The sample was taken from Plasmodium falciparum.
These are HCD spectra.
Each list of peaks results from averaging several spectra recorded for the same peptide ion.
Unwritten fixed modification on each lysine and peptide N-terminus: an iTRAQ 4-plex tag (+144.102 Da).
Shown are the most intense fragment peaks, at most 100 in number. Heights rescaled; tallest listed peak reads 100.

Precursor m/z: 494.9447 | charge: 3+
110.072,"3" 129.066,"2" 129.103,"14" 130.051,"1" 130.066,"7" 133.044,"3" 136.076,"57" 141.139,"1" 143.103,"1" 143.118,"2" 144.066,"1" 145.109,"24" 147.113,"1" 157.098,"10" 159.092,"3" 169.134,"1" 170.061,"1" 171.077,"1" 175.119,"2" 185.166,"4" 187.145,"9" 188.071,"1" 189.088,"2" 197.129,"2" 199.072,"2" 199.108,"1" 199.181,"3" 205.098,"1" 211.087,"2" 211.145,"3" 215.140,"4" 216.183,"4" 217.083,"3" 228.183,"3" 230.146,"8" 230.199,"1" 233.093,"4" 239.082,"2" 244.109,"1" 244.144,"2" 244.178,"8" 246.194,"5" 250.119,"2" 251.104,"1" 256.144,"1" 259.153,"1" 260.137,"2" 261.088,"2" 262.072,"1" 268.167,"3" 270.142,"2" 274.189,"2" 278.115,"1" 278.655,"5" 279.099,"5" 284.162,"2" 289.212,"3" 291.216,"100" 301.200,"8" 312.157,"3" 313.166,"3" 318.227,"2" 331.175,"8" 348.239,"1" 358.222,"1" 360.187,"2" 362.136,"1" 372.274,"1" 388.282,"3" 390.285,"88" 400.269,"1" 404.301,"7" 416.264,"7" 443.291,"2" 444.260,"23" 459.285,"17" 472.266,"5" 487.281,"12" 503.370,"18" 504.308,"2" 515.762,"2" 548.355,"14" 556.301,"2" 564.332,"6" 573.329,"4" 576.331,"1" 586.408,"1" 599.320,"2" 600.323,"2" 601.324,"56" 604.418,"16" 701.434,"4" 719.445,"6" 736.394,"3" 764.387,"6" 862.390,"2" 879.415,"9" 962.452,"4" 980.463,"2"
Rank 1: VGWNYDTLVK - 0.99
PTMs: only the fixed ones | Calculated mass: 1481.8122 Da | Bonds covered: 9 of 9
Fragment ions: [(291.216, "y1"), (390.285, "y2"), (136.076, "imm(Y)"), (601.324, "b4"), (145.109, "tag ion"), (503.370, "y3"), (459.285, "a3"), (604.418, "y4"), (487.281, "b3"), (879.415, "b6"), (187.145, "internal-TL-CO"), (301.200, "b2"), (244.178, "b1"), (764.387, "b5"), (719.445, "y5"), (279.099, "internal-YD"), (573.329, "a4"), (215.140, "internal-TL"), (701.434, "y5-H2O"), (216.183, "a1"), (962.452, "b7-H2O"), (736.394, "a5"), (217.083, "internal-DT"), (159.092, "imm(W)"), (189.088, "internal-DT-CO"), (199.072, "internal-DT-H2O"), (862.390, "b6-NH3"), (274.189, "y1-NH3"), (980.463, "b7"), (250.119, "internal-NY-CO"), (197.129, "internal-TL-H2O"), (278.115, "internal-NY"), (251.104, "internal-YD-CO"), (586.408, "y4-H2O"), (244.109, "internal-GW"), (372.274, "y2-H2O")]